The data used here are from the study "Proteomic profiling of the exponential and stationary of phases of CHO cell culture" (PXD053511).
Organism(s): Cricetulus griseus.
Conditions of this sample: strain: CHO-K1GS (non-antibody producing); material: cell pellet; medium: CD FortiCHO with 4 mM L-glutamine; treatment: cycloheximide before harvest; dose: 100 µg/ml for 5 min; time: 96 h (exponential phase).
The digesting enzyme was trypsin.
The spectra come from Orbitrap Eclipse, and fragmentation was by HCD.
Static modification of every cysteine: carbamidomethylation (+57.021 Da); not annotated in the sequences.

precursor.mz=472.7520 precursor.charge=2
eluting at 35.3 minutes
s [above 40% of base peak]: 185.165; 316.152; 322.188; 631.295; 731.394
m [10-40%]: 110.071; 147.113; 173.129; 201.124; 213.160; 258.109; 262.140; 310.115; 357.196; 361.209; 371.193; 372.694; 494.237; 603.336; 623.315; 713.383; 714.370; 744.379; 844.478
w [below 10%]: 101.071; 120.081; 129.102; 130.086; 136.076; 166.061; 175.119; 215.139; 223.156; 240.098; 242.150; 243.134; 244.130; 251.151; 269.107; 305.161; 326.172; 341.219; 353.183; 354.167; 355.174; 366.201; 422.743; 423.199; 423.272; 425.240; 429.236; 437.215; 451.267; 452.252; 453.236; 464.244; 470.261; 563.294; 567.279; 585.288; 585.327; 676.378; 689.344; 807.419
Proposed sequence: SLLHGDFR (prob. 99%)
Elemental formula: C42H65N13O12; Error: +2.0 ppm; Bond coverage: 7 of 7; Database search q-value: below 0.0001; Precursor neutral mass: 943.489 Da; Residues whose order the peaks leave open: none
Assignments: 175.119 is y(1), 322.188 is y(2), 437.215 is y(3), 494.237 is y(4), 631.295 is y(5), 316.152 is y(5)++, 744.379 is y(6), 372.694 is y(6)++, 429.236 is y(7)++, 201.124 is b(2), 451.267 is b(4), 623.315 is b(6), 305.161 is y(2)-NH3, 173.129 is a(2), 423.272 is a(4), 223.156 is internal-LH-CO, 251.151 is internal-LH, 310.115 is internal-HGD, 423.199 is internal-LHGD, 110.071 is imm(H), 120.081 is imm(F)
Further peaks fit a co-eluting peptide: VIQEIVDK (2+), giving 147.113 is y(1), 213.160 is b(2), 262.140 is y(2), 341.219 is b(3), 361.209 is y(3), 470.261 is b(4), 603.336 is y(5), 731.394 is y(6), 844.478 is y(7)